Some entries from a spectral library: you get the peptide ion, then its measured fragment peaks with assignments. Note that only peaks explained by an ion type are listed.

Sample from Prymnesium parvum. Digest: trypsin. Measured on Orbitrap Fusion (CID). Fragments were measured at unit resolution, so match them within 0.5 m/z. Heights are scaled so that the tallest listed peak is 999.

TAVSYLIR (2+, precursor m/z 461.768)
    (145.05, 207) "a2"
    (173.12, 504) "b2"
    (175.07, 89) "y1"
    (272.16, 250) "b3"
    (288.28, 139) "y2"
    (359.21, 107) "b4"
    (375.77, 106) "y6(2+)"
    (401.30, 102) "y3"
    (452.70, 209) "p-18(2+)"
    (564.34, 208) "y4"
    (651.42, 747) "y5"
    (730.44, 21) "b7-18"
    (748.47, 53) "b7"
    (750.50, 999) "y6"
    (821.54, 27) "y7"
Confidence in the match: 99%

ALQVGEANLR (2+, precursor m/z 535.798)
    (175.12, 169) "y1"
    (185.19, 275) "b2"
    (288.16, 211) "y2"
    (313.21, 781) "b3"
    (402.24, 364) "y3"
    (412.25, 777) "b4"
    (443.78, 177) "y8(2+)"
    (473.25, 134) "y4"
    (598.37, 184) "b6"
    (602.40, 999) "y5"
    (603.35, 468) "y5+i"
    (659.37, 681) "y6"
    (758.40, 357) "y7"
Confidence in the match: 99%

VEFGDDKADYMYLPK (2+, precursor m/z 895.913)
    (357.24, 301) "y3"
    (781.83, 526) "y13(2+)"
    (814.58, 493) "y6"
    (862.35, 311) "b8"
    (886.94, 395) "p-18(2+)"
    (929.48, 180) "y7"
    (977.37, 227) "b9"
    (1000.48, 396) "y8"
    (1001.44, 193) "y8+i"
    (1128.62, 300) "y9"
    (1243.51, 229) "y10 or a11"
    (1547.70, 999) "b13"
    (1548.70, 617) "b13+i"
Confidence in the match: 99%

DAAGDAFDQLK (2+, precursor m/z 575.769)
    (187.05, 329) "b2"
    (258.15, 353) "b3"
    (315.17, 204) "b4"
    (388.28, 134) "y3"
    (430.23, 429) "b5"
    (483.20, 443) "b6-18 or y9(2+)"
    (501.33, 269) "b6"
    (503.29, 322) "y4"
    (650.33, 234) "y5"
    (721.35, 837) "y6"
    (875.40, 142) "y8-18"
    (891.46, 999) "b9"
    (892.27, 251) "b9+i"
    (893.36, 255) "y8"
Confidence in the match: 99%